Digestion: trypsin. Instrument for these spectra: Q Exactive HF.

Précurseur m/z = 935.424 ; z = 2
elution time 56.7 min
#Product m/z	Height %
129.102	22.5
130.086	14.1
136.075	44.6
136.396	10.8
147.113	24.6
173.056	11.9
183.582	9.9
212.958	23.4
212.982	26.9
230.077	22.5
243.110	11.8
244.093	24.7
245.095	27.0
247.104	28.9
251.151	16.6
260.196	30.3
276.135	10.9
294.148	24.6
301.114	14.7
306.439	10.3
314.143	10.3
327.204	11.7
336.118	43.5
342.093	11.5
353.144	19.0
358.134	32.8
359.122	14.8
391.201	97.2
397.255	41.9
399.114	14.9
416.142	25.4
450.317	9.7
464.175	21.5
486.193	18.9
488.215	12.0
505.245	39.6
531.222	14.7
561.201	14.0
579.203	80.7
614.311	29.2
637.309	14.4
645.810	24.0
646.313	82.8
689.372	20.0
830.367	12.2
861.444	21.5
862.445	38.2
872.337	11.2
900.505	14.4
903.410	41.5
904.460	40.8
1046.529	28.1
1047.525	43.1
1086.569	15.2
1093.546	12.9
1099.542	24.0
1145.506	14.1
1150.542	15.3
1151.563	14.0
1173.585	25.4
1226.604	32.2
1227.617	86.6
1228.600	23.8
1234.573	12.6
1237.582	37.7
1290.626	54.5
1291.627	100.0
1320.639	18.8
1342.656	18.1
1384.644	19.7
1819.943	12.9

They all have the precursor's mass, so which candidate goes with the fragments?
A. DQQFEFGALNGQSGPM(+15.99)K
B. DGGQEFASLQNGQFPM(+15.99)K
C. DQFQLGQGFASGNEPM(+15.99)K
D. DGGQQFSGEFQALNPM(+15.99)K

D
In terms of matched b and y ions, the counts are 4 for A, 6 for B, 4 for C and 13 for D.

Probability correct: 0.99
Ion assignments: 147.113 = y1; 294.148 = y2; 391.201 = y3; 505.245 = y4; 689.372 = y6; 1093.546 = y9; 1150.542 = y10; 1237.582 = y11; 1384.644 = y12; 173.056 = b2; 230.077 = b3; 358.134 = b4; 486.193 = b5; 129.102 = y1-H2O; 130.086 = y1-NH3; 276.135 = y2-H2O; 327.204 = y3-CH4SO; 488.215 = y4-NH3; 1173.585 = y11-CH4SO; 243.110 = GGQ internal; 314.143 = GQQ internal